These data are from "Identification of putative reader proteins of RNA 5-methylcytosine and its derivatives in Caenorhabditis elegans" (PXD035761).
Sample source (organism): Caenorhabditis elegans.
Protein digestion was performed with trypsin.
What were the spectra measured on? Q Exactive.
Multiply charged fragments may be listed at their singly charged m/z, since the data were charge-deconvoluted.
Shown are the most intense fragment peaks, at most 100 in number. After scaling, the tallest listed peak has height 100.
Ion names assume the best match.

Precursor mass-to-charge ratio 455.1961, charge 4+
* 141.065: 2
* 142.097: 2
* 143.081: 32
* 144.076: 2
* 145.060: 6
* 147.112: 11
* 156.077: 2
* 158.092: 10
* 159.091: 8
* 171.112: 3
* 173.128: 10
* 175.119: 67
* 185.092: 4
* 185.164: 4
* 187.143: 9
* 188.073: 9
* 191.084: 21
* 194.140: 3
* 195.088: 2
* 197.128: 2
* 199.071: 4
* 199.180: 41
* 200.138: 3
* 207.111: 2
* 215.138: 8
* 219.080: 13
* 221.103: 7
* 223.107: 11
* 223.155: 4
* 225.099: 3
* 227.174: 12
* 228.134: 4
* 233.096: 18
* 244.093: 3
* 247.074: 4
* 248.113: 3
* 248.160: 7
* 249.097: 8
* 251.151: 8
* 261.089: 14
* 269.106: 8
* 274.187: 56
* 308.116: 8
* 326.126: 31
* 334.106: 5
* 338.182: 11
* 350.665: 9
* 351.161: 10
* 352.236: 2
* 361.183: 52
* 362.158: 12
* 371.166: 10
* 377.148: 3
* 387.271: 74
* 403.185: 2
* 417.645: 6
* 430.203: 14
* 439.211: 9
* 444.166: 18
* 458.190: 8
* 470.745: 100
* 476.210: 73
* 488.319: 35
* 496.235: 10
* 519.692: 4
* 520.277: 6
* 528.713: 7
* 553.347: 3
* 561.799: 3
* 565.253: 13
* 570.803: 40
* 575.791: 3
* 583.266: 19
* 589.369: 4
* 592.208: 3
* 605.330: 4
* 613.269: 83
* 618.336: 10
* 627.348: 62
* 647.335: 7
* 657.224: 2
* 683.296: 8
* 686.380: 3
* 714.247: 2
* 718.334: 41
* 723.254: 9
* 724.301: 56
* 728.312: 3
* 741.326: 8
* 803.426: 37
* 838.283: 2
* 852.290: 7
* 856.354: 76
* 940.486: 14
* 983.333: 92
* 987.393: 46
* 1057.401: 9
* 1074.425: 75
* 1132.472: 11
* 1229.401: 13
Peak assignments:
175.119	y1
274.187	y2
387.271	y3
194.140	y3++
488.319	y4
589.369	y5
261.089	b2
983.333	b8
1229.401	b10
158.092	y1-NH3
686.380	y6-H2O
233.096	a2
334.106	internal-SDM
Possible sequences:
1. MEMHHDSDMDTTLVR, probability 0.99
Modifications: none | Elemental formula: C72H116N22O27S3 | Monoisotopic mass: 1816.7542 Da | Error: +0.6 ppm | Share of listed intensity explained: 23% | Backbone bonds with an ion: 7 of 14 | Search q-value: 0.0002 | Taxon: Caenorhabditis elegans